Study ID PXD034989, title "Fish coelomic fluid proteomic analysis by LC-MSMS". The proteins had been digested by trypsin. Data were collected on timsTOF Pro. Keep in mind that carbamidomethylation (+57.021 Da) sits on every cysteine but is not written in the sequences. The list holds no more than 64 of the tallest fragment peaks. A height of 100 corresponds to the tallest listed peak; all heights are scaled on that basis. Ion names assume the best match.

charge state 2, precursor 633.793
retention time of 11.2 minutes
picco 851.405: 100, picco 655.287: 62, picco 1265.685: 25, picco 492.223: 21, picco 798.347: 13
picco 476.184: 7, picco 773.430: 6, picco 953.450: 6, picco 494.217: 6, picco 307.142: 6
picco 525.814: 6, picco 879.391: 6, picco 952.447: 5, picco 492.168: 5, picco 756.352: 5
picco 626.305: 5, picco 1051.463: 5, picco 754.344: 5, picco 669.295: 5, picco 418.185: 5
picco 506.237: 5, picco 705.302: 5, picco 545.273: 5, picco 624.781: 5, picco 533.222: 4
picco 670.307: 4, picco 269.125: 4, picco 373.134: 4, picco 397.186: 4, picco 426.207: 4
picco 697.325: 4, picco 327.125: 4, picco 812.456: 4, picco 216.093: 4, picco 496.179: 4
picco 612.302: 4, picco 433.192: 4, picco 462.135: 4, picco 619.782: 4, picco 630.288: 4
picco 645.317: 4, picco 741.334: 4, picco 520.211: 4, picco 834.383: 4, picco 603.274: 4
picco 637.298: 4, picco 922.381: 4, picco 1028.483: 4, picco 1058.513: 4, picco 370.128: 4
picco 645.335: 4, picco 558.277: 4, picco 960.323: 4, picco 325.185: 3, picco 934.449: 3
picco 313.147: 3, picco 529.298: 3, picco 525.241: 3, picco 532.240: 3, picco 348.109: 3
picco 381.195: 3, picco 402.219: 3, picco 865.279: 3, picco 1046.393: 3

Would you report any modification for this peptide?
No, none to report.

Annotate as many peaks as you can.
y2 +CK: 307.142
y4 +GQ: 492.223
y5 +Y: 655.287
y6 +V: 754.344
y7 +P: 851.405
y7++: 426.207
y8 +T: 952.447
b6: 612.302
y7-NH3: 834.383
y8-H2O: 934.449
y9-NH3++: 525.241
p-H2O++: 624.781
int. NTP: 313.147
int. PVYGQ: 545.273
int. PVYGQC: 705.302
y8 M+1: 953.450

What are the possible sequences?
AENTPVYGQCK
Confidence: very high
Lower-ranked matches: -

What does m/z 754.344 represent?
m/z 754.344 corresponds to y6, i.e. the last 6 residues (VYGQCK), charge 1+.

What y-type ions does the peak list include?
y2, y4, y5, y6, y7 and y8.